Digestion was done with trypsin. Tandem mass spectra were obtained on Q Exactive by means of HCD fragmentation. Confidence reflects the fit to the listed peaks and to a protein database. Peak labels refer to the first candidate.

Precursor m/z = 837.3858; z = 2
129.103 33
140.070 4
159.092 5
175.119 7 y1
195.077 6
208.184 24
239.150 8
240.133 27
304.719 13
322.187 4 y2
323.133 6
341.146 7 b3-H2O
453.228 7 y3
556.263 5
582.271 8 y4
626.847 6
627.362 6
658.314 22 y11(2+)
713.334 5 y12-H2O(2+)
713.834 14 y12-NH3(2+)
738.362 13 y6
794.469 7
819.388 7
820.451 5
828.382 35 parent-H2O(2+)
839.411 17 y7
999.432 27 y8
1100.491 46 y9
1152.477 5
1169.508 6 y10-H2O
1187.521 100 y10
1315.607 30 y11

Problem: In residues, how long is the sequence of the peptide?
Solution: The peptide is 14 residues long.

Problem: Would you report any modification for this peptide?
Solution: Yes, the peptide bears carbamidomethylation on C7.

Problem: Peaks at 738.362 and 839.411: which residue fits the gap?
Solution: The interval measures 101.049 and matches threonine (T), residue mass 101.048.

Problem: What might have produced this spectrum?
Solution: ETQKSTC(cam)TGVEMFR
Certainty: 99%

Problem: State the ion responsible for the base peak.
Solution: At m/z 1187.521: y10, corresponding to the last 10 residues (STCTGVEMFR), charge 1+.

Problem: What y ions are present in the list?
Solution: y1, y2, y3, y4, y6, y7, y8, y9, y10 and y11.

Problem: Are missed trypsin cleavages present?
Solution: Missed after K4; count 1.

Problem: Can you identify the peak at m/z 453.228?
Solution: m/z 453.228 = y3; the last 3 residues (MFR), charge 1+.